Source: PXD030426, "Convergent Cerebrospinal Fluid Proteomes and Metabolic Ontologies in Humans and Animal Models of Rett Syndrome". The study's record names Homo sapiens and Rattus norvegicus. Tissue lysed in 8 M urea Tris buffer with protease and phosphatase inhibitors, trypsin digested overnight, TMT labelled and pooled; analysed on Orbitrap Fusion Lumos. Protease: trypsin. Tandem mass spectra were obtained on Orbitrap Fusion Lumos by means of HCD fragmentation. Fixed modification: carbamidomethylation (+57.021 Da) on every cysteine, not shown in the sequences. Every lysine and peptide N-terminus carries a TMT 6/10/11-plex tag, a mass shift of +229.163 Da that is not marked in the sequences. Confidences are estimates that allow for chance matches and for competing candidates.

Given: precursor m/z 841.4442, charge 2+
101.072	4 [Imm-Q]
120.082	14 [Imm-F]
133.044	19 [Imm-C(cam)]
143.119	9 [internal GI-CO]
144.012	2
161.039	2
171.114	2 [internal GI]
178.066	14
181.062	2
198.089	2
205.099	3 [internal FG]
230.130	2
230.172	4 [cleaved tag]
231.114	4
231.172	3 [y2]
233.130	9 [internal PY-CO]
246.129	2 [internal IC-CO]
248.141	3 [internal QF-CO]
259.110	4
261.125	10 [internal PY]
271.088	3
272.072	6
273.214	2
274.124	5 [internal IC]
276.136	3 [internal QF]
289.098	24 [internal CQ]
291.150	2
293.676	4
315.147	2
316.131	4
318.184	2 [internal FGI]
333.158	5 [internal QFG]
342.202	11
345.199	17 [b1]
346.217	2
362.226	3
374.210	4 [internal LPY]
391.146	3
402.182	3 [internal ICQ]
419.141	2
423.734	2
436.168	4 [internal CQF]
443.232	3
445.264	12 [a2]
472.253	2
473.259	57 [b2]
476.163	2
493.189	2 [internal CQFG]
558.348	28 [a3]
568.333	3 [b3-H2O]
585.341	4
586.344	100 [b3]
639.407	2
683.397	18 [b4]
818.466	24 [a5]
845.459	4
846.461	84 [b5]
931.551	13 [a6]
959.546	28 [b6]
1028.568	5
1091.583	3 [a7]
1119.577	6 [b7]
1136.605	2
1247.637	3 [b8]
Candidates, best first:
#1 DQLPYICQFGIV (0.99)
Modifications: only the fixed ones
Chemical formula: C75[13C]4H121N16[15N]O21S
Precursor error: -0.6 ppm
Backbone bonds with an ion: 9 of 11
Residues the ladder does not order: F9-G10, I11-V12